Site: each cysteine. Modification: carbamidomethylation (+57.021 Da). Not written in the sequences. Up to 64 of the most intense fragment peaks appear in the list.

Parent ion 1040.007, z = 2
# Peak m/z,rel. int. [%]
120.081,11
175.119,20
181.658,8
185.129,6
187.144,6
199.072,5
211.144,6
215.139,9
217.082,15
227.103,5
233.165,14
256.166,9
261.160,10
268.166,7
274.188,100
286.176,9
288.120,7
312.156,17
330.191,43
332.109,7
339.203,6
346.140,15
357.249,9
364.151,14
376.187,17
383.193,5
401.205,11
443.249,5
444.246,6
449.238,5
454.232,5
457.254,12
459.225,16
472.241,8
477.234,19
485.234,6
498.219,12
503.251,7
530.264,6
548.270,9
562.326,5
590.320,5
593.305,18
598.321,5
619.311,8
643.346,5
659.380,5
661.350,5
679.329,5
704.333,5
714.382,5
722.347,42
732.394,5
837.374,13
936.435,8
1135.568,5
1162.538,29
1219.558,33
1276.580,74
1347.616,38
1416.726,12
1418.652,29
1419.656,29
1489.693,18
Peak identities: 274.19: y2, 1276.58: y12, 722.35: y6, 1347.62: y13, 1219.56: y11, 1419.66: y14 iso1, 1162.54: y10, 1418.65: y14, 175.12: y1, 477.23: b4, 593.31: y5, 1489.69: y15, 376.19: b3, 459.23: b4-H2O, 346.14: int FDT-H2O, 217.08: int DT, 364.15: int FDT, 233.17: a2, 837.37: y7, 120.08: immonium F, 401.21: int DTLA, 261.16: b2, 286.18: int TLA, 256.17: int LAA, 215.14: int TL, 936.44: y8, 268.17: int TLA-H2O, 187.14: int TL-CO, 185.13: int LA, 643.35: b6-H2O, 199.07: int DT-H2O, 227.10: int PE, 383.19: int GPEV, 732.39: b7, 449.24: a4, 661.35: b6, 562.33: a5, 590.32: b5, 704.33: y6-H2O, 714.38: b7-H2O
Suggested sequence: LFDTLAAAGGPEVDEGFDVR - 0.99
Formula: C92H139N23O32; Theoretical neutral mass: 2077.9956 Da; Intensity explained: 76%; Bond coverage: 15 of 19; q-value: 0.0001; Source protein: DNA polymerase I (polA, P9WNU5); Location: 298-317; Taxon: Mycobacterium tuberculosis; Neutral mass: 2077.999 Da

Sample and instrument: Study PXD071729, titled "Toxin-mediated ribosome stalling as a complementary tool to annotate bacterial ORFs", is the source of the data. Sample species: Mycobacterium tuberculosis H37Rv. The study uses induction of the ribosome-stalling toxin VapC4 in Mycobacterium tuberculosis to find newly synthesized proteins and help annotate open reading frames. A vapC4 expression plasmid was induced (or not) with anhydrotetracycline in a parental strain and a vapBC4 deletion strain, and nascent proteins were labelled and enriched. Digestion protease: trypsin. Instrument used: Orbitrap Eclipse.